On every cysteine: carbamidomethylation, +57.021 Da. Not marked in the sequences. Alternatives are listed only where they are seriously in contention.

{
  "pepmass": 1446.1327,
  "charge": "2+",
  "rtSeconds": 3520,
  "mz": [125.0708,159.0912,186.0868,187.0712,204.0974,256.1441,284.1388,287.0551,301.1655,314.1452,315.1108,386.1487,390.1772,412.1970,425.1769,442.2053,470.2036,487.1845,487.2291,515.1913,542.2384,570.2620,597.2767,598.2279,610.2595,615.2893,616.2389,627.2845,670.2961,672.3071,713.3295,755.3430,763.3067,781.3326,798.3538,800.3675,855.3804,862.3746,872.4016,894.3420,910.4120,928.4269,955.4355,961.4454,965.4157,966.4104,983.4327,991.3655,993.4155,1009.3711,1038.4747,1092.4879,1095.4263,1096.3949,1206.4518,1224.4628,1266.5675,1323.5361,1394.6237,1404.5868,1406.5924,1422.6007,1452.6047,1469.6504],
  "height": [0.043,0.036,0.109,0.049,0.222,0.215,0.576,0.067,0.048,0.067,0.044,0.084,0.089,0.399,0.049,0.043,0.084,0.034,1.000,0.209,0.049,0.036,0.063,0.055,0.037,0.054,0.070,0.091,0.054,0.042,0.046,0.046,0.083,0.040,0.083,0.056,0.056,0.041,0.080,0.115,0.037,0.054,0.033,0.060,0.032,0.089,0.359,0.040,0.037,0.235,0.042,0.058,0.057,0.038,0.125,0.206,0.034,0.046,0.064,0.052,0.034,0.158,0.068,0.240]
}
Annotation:
204.0974: y2
390.1772: y3
487.2291: y4
615.2893: y5
672.3071: y6
800.3675: y7
928.4269: y8
1469.6504: y13
713.3295: b7
961.4454: b9
1092.4879: b10
1422.6007: b13
186.0868: y2-H2O
187.0712: y2-NH3
470.2036: y4-NH3
1404.5868: b13-H2O
314.1452: int(QGQ)
315.1108: int(PGC)
386.1487: int(PGCA)
412.1970: int(QPW)
442.2053: int(QGQQ)
515.1913: int(PGCAE)
542.2384: int(PMQGQ)
616.2389: int(PGCAET)
670.2961: int(PMQGQQ)
159.0912: W immonium
Candidate: VVPGCAETFMDSQPMQGQQQGQPWQG 0.90
Elemental formula: C122H183N35O41S3
Share of listed intensity explained: 50%
Bond coverage: 11 of 25
Precursor neutral mass: 2890.251 Da
Cleavage: one end was not made by the enzyme

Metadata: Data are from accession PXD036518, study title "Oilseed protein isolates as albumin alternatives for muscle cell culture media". Experimental condition: organism: Brassica napus; material: rapeseed protein isolate; extract: alkaline extraction, acid precipitation, soluble at pH 7.2, ultrafiltration 3 kDa. The digesting enzyme was trypsin. These are HCD spectra acquired on Orbitrap Exploris 480.